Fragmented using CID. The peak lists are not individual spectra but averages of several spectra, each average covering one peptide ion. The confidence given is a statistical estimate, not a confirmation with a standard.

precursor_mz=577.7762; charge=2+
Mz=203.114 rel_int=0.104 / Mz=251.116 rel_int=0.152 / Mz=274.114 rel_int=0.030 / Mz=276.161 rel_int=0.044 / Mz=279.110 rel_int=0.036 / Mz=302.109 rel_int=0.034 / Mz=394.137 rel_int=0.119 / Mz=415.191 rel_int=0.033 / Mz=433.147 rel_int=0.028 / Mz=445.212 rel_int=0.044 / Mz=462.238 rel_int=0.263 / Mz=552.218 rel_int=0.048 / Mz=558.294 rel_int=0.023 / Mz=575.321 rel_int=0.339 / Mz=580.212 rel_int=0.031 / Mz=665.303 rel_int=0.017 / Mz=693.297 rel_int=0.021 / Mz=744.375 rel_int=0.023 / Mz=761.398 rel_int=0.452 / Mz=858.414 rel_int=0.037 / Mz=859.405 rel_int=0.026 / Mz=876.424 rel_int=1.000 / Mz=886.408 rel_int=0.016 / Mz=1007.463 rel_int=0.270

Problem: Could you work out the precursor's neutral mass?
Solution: Take the m/z, subtract 1.00728, multiply what remains by 2, and you get 1153.538 Da.

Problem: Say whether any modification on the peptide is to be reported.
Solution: No modification to report.

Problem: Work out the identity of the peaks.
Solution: y2 +TR (276.161) | y3 +W (462.238) | y4 +L (575.321) | y5 +W (761.398) | y6 +D (876.424) | y7 +M (1007.463) | b2 +FM (279.110) | b3 +D (394.137) | b4 +W (580.212) | b5 +L (693.297) | y3-NH3 (445.212) | y4-NH3 (558.294) | y5-NH3 (744.375) | y6-H2O (858.414) | y6-NH3 (859.405) | a2 (251.116) | a4 (552.218) | a5 (665.303) | internal DW-CO (274.114) | internal DW (302.109) | internal DWL (415.191) | internal MDW (433.147)

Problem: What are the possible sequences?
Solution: {"FMDWLWTR": "very strong"}

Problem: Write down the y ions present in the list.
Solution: y2, y3, y4, y5, y6 and y7.